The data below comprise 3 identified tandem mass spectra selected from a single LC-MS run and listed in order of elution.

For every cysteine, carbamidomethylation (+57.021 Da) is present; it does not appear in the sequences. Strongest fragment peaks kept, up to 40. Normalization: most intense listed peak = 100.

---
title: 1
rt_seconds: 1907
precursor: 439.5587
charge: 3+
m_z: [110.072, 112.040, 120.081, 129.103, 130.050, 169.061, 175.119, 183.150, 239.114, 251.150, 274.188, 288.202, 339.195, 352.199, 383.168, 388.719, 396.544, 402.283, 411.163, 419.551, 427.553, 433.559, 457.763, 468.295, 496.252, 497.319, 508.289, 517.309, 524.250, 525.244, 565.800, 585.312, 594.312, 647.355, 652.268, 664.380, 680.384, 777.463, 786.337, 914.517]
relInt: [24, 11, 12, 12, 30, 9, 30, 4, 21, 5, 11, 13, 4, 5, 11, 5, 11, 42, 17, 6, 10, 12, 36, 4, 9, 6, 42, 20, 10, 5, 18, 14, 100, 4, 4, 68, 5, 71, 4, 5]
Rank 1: [Acetyl]-SGDTHLFDKVR (prob. 99%)
Elemental formula: C57H89N17O19
Backbone bonds with an ion: 10 of 10
Explained peaks:
ion	m/z
immonium H	110.072
immonium F	120.081
b1	130.050
b2-H2O	169.061
y1	175.119
internal TH	239.114
internal HL	251.150
y2	274.188
y8^3	339.195
internal THL	352.199
y10^3	396.544
y3	402.283
internal GDTH	411.163
parent-H2O^3	433.559
y7^2	457.763
y8^2	508.289
y4	517.309
y9^2	565.800
y10-H2O^2	585.312
y10^2	594.312
y5-NH3	647.355
y5	664.380
y6	777.463
y7	914.517

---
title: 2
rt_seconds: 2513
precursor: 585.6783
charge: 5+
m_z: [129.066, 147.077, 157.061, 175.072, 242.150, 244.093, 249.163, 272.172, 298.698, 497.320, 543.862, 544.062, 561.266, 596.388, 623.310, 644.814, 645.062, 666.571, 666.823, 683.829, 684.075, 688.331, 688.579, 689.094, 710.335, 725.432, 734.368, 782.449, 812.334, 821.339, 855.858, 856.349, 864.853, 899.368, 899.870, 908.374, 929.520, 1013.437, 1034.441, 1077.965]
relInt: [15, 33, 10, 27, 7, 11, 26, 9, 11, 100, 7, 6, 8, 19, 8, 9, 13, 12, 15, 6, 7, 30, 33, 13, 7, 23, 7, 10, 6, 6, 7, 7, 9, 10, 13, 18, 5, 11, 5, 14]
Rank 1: SSSSSSSNHSDNFFRMGSSPLEVPKPR (prob. 90%)
Elemental formula: C122H190N38O44S
Backbone bonds with an ion: 7 of 26
Explained peaks:
ion	m/z
a2	147.077
b2-H2O	157.061
b2	175.072
b3-H2O	244.093
y4^2	249.163
y2	272.172
y5^2	298.698
y4	497.320
y5	596.388
y6	725.432
y19^3	734.368
b17-H2O^2	899.368
b17-H2O^2 M+1	899.870
b17^2	908.374

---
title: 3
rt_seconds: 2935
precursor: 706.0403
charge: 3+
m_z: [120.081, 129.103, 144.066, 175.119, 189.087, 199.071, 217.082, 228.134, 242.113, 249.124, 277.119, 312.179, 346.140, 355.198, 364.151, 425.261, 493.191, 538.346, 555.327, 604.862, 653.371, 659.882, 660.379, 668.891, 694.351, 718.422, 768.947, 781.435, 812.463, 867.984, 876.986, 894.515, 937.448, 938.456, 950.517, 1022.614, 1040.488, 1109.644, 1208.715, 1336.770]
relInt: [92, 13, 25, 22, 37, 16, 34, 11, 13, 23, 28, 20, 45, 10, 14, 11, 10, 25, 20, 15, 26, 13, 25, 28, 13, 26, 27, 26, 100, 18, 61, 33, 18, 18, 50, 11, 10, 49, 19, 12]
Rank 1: DTFESTVQVSKLQDLIHR (prob. 99%)
Elemental formula: C92H150N26O31
Backbone bonds with an ion: 16 of 17
Explained peaks:
ion	m/z
immonium F	120.081
y1	175.119
a2	189.087
b2-H2O	199.071
b2	217.082
internal VQ	228.134
internal TF	249.124
internal FE	277.119
y2	312.179
b3-H2O	346.140
b3	364.151
y3	425.261
b4	493.191
y4	538.346
y9^2	555.327
y10^2	604.862
y5	653.371
y11-H2O^2	659.882
y11-NH3^2	660.379
y11^2	668.891
y12^2	718.422
y13^2	768.947
y6	781.435
y14^2	812.463
y15-H2O^2	867.984
y15^2	876.986
y7	894.515
y16^2	950.517
y8	1022.614
y9	1109.644
y10	1208.715
y11	1336.770

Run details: organism=Homo sapiens. The sample was digested using trypsin. Acquired with HCD fragmentation.